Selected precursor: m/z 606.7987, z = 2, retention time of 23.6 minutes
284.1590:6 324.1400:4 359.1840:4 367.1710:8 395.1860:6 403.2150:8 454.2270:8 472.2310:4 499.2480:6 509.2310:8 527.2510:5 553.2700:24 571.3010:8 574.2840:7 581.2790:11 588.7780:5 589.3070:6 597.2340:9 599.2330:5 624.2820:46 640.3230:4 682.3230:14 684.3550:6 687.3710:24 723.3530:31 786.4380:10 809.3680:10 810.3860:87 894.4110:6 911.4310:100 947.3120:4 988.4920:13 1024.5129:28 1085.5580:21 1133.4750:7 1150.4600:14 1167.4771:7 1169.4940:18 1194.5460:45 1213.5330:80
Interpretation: STITSVAWHPN (99%)
Modifications: none; Precursor mass error: -8.8 ppm; Bonds covered: 6 of 10; Precursor neutral mass: 1211.583 Da; Peptide ends: one end was not made by the enzyme
Assignments: y8 911.4310, y7 810.3860, y5 624.2820, y6 723.3530, y9 1024.5129, y3 367.1710, b4 403.2150, b6-18 571.3010, b6 589.3070, b3-18 284.1590, y8-17 894.4110, b5-18 472.2310

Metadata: In terms of species, the sample is from Periconia digitata. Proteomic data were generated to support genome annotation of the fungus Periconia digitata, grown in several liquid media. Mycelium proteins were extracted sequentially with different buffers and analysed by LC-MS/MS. The sample: strain: Y3 (CNCM I-4278); material: mycelium. Enzyme: trypsin. Instrument | timsTOF Pro.